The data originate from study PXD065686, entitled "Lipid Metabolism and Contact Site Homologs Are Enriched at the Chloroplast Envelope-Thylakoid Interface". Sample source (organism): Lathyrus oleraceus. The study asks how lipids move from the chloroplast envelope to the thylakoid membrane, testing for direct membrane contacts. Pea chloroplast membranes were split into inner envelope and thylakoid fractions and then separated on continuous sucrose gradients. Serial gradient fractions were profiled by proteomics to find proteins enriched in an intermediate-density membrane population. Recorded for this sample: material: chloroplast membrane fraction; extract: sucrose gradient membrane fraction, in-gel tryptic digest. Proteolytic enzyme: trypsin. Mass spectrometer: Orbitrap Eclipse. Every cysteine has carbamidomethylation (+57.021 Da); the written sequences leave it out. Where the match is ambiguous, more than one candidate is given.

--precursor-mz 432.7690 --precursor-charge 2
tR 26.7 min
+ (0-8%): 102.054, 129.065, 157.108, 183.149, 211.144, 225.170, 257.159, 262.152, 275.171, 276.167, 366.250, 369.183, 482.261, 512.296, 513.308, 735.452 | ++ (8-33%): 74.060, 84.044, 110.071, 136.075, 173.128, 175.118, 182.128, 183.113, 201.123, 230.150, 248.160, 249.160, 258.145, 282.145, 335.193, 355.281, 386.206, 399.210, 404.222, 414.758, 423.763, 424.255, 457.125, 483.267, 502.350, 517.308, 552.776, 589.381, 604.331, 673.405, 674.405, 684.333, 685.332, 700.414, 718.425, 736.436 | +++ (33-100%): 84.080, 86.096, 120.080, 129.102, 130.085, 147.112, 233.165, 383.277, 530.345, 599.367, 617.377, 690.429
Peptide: RLLFSTK
Probability: 0.99
PTMs: none | Molecular formula: C40H69N11O10 | Theoretical neutral mass: 863.5229 Da | Precursor error: +0.6 ppm | Share of listed intensity explained: 65% | Cleavages seen: 4 of 6 | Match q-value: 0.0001 | Species: Pisum sativum | Measured neutral mass: 863.523 Da
Fragment ions: 74.060 immonium T, 84.080 immonium K-NH3, 86.096 immonium L/I, 120.080 immonium F, 129.102 y1-H2O, 130.085 y1-NH3, 147.112 y1, 230.150 y2-H2O, 248.160 y2, 335.193 y3, 355.281 a3, 366.250 b3-NH3, 383.277 b3, 423.763 p-H2O^2, 424.255 p-NH3^2, 482.261 y4, 502.350 a4, 530.345 b4, 589.381 a5, 599.367 b5-H2O, 617.377 b5, 690.429 a6, 700.414 b6-H2O, 718.425 b6